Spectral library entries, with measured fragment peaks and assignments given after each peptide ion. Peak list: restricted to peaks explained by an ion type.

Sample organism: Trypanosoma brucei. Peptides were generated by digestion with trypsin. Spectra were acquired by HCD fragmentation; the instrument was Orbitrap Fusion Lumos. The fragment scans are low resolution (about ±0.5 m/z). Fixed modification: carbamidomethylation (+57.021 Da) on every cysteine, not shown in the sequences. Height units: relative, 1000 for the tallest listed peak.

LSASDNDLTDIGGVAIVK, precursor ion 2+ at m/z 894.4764
643.4 ; intensité 1000 (y(7))
972.6 ; intensité 981 (y(10))
756.5 ; intensité 635 (y(8))
430.3 ; intensité 632 (y(4))
973.6 ; intensité 632 (y(10) 13C)
871.6 ; intensité 626 (y(9))
246.2 ; intensité 591 (y(2))
1085.8 ; intensité 502 (y(11))
183.1 ; intensité 470 (b(2)-H2O)
254.2 ; intensité 436 (b(3)-H2O)
201.1 ; intensité 415 (b(2))
644.5 ; intensité 378 (y(7) 13C)
359.2 ; intensité 347 (b(4) or y(3))
147.1 ; intensité 338 (y(1))
872.6 ; intensité 319 (y(9) 13C)
1086.8 ; intensité 311 (y(11) 13C)
1200.8 ; intensité 303 (y(12))
1314.8 ; intensité 277 (y(13))
571.3 ; intensité 268 (b(6)-NH3)
586.4 ; intensité 263 (y(6))
228.2 ; intensité 258 (y(2)-H2O)
1429.8 ; intensité 258 (y(14))
757.5 ; intensité 256 (y(8) 13C)
173.1 ; intensité 254 (a(2))
686.3 ; intensité 240 (b(7)-NH3)
1430.8 ; intensité 218 (y(14) 13C)
1201.8 ; intensité 216 (y(12) 13C)
685.4 ; intensité 210 (b(7)-H2O)
703.4 ; intensité 203 (b(7))
Estimated confidence: secure, 99%

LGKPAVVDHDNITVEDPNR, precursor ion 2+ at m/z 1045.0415
386.3 ; intensité 1000 (y(3))
896.3 ; intensité 491 (y(16)++)
1309.7 ; intensité 262 (y(11))
1523.9 ; intensité 225 (y(13))
387.3 ; intensité 211 (y(3) 13C)
1036.4 ; intensité 209 (p-H2O++)
1424.7 ; intensité 198 (y(12))
1310.7 ; intensité 181 (y(11) 13C)
175.1 ; intensité 171 (y(1))
1705.0 ; intensité 146 (b(16) 13C)
1524.8 ; intensité 144 (y(13) 13C)
1425.8 ; intensité 143 (y(12) 13C)
1703.9 ; intensité 127 (b(16))
566.4 ; intensité 125 (b(6))
1057.7 ; intensité 123 (y(9))
1792.0 ; intensité 118 (y(16) 13C)
830.5 ; intensité 116 (y(7))
369.2 ; intensité 108 (y(3)-NH3)
960.3 ; intensité 93 (y(17)++)
1791.0 ; intensité 93 (y(16))
1172.6 ; intensité 93 (y(10))
665.5 ; intensité 83 (b(7))
501.3 ; intensité 82 (y(4))
1173.6 ; intensité 78 (y(10) 13C)
780.6 ; intensité 75 (b(8))
467.4 ; intensité 69 (b(5))
1058.7 ; intensité 68 (y(9) 13C)
1622.9 ; intensité 66 (y(14))
396.3 ; intensité 65 (b(4))
1032.6 ; intensité 60 (b(10))
655.5 ; intensité 60 (y(11)++)
299.2 ; intensité 56 (b(3))
831.4 ; intensité 54 (y(7) 13C)
368.2 ; intensité 53 (y(3)-H2O)
1693.8 ; intensité 52 (y(15))
917.6 ; intensité 50 (b(9))
630.4 ; intensité 49 (y(5))
729.5 ; intensité 46 (y(6))
Estimated confidence: secure, 99%

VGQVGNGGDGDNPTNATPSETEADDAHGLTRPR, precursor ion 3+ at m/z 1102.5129
876.7 ; intensité 1000 (y(16)++)
1118.9 ; intensité 973 (y(21)++)
1462.0 ; intensité 769 (y(29)++)
1175.9 ; intensité 720 (y(22)++)
285.2 ; intensité 698 (b(3))
1262.0 ; intensité 542 (y(24)++)
1376.5 ; intensité 386 (y(27)++)
927.3 ; intensité 371 (y(17)++)
1119.6 ; intensité 315 (y(10)-H2O)
907.6 ; intensité 307 (y(8))
1453.8 ; intensité 262 (b(16))
1019.8 ; intensité 240 (y(19)++)
720.1 ; intensité 232 (y(13)++)
1070.4 ; intensité 231 (b(12) or y(20)++)
962.7 ; intensité 230 (y(18)++)
454.4 ; intensité 227 (y(8)++)
512.0 ; intensité 213 (y(9)++)
1347.9 ; intensité 201 (y(26)++)
908.7 ; intensité 200 (y(8) 13C)
1022.7 ; intensité 187 (y(9))
1433.5 ; intensité 186 (y(28)++)
1511.6 ; intensité 172 (y(30)++)
605.0 ; intensité 167 (y(11)++)
828.1 ; intensité 154 (y(15)++)
1167.7 ; intensité 143 (b(13))
1233.4 ; intensité 139 (y(23)++)
1023.6 ; intensité 134 (y(9) 13C)
867.7 ; intensité 129 (y(16)-H2O++)
1096.7 ; intensité 118 (p-H2O+++)
272.2 ; intensité 117 (y(2))
538.3 ; intensité 113 (b(6)-NH3)
157.1 ; intensité 108 (b(2))
Estimated confidence: secure, 99%

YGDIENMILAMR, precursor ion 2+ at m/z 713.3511
977.6 ; intensité 1000 (y(8))
336.1 ; intensité 987 (b(3))
848.5 ; intensité 660 (y(7))
490.3 ; intensité 455 (y(4))
978.5 ; intensité 441 (y(8) 13C)
603.4 ; intensité 440 (y(5))
734.5 ; intensité 354 (y(6))
175.2 ; intensité 320 (y(1))
849.5 ; intensité 311 (y(7) 13C)
1262.7 ; intensité 307 (y(11))
377.2 ; intensité 294 (y(3))
1090.7 ; intensité 258 (y(9))
421.2 ; intensité 198 (a(4))
221.1 ; intensité 176 (b(2))
1263.7 ; intensité 175 (y(11) 13C)
1205.6 ; intensité 164 (y(10))
473.3 ; intensité 150 (y(4)-NH3)
735.4 ; intensité 127 (y(6) 13C)
604.5 ; intensité 119 (y(5) 13C)
959.5 ; intensité 112 (y(8)-H2O)
491.3 ; intensité 105 (y(4) 13C)
1091.6 ; intensité 105 (y(9) 13C)
306.1 ; intensité 104 (y(2))
1206.7 ; intensité 103 (y(10) 13C)
289.1 ; intensité 97 (y(2)-NH3)
359.3 ; intensité 95 (y(3)-H2O)
193.2 ; intensité 91 (a(2))
319.1 ; intensité 73 (b(3)-NH3)
Estimated confidence: secure, 99%